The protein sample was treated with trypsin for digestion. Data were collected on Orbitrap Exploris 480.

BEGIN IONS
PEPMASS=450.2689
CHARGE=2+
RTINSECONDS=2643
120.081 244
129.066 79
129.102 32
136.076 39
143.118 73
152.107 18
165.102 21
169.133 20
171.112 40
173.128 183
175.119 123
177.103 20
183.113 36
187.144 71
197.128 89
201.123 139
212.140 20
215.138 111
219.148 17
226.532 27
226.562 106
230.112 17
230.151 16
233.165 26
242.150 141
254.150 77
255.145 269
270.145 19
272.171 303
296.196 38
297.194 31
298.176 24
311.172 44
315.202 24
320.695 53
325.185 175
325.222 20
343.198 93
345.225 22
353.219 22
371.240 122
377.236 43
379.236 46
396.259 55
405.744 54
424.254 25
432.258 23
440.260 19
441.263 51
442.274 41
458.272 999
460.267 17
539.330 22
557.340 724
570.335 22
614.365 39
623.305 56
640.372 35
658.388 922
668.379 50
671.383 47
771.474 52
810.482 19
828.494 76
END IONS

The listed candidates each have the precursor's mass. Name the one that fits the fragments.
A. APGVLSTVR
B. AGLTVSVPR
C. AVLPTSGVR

B
b and y ion matches: 3 for A, 11 for B and 3 for C.

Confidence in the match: high, 99%
Ion assignments:
mz,ion
175.119,y1 +R
272.171,y2 +P
371.240,y3 +V
458.272,y4 +S
557.340,y5 +V
658.388,y6 +T
771.474,y7 +L
828.494,y8 +G
129.066,b2 +AG
242.150,b3 +L
343.198,b4 +T
255.145,y2-NH3
440.260,y4-H2O
539.330,y5-H2O
640.372,y6-H2O
320.695,y6-H2O^2
377.236,y7-H2O^2
810.482,y8-H2O
405.744,y8-H2O^2
325.185,b4-H2O
424.254,b5-H2O
315.202,a4
441.263,p-H2O^2
143.118,int. GL-CO
169.133,int. VP-CO
171.112,int. GL
173.128,int. TV-CO
183.113,int. TV-H2O
187.144,int. LT-CO
197.128,int. VP
201.123,int. TV
215.138,int. LT